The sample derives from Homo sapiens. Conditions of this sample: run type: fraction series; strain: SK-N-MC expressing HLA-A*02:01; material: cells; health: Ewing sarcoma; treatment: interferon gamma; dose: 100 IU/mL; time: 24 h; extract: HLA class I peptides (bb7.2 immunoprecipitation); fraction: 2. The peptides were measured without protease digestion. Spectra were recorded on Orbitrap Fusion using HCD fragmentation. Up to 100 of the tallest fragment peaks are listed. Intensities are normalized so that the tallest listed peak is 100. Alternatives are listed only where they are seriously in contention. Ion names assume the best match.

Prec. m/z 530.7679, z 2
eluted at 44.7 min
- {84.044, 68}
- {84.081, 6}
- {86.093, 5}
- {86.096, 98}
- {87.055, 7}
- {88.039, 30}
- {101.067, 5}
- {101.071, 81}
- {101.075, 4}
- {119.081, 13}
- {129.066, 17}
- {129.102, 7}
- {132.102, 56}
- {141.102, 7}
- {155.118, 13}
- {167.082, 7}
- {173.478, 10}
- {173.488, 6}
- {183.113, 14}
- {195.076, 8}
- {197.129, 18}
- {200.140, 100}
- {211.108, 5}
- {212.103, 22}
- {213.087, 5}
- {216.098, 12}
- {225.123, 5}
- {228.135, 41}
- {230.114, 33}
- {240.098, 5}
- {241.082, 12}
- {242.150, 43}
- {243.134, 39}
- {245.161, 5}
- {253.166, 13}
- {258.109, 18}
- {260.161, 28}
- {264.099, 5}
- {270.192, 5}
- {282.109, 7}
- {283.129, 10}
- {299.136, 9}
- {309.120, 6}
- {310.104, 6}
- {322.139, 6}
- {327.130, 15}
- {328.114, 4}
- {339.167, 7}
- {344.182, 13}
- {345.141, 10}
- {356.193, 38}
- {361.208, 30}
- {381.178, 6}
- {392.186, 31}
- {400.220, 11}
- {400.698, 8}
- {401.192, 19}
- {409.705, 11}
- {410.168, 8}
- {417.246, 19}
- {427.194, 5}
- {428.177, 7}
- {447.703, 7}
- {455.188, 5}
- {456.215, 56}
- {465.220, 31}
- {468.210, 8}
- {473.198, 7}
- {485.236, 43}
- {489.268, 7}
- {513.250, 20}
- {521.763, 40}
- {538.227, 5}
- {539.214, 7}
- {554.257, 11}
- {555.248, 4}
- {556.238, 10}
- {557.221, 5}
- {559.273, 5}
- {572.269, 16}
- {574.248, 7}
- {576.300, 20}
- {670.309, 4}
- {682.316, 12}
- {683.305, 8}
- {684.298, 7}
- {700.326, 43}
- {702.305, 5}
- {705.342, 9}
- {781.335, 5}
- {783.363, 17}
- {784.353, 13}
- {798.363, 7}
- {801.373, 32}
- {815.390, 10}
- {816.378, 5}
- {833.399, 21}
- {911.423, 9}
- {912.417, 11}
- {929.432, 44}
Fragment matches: 132.102 y1+, 260.161 y2+, 361.208 y3+, 489.268 y4+, 576.300 y5+, 705.342 y6+, 833.399 y7+, 228.135 b2+, 356.193 b3+, 485.236 b4+, 572.269 b5+, 700.326 b6+, 801.373 b7+, 929.432 b8+, 242.150 y2-H2O+, 243.134 y2-NH3+, 344.182 y3-NH3+, 559.273 y5-NH3+, 815.390 y7-H2O+, 816.378 y7-NH3+, 211.108 b2-NH3+, 339.167 b3-NH3+, 468.210 b4-NH3+, 554.257 b5-H2O+, 682.316 b6-H2O+, 683.305 b6-NH3+, 783.363 b7-H2O+, 784.353 b7-NH3+, 911.423 b8-H2O+, 87.055 a1+, 200.140 a2+, 521.763 parent-H2O++, 212.103 int QT-H2O, 216.098 int SQ, 230.114 int QT, 240.098 int QE-H2O, 258.109 int QE, 327.130 int QES-H2O, 345.141 int QES, 473.198 int QESQ, 84.044 immonium E-H2O, 86.096 immonium L/I, 101.071 immonium Q
Top candidate: NLQESQTQL (confidence 0.99)
Theoretical neutral mass: 1059.5197 Da; Share of listed intensity explained: 66%; Bond coverage: 7 of 8; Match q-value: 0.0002; Protein: Protein bicaudal D homolog 1 (BICD1, Q96G01); Residues the ladder does not order: N1-L2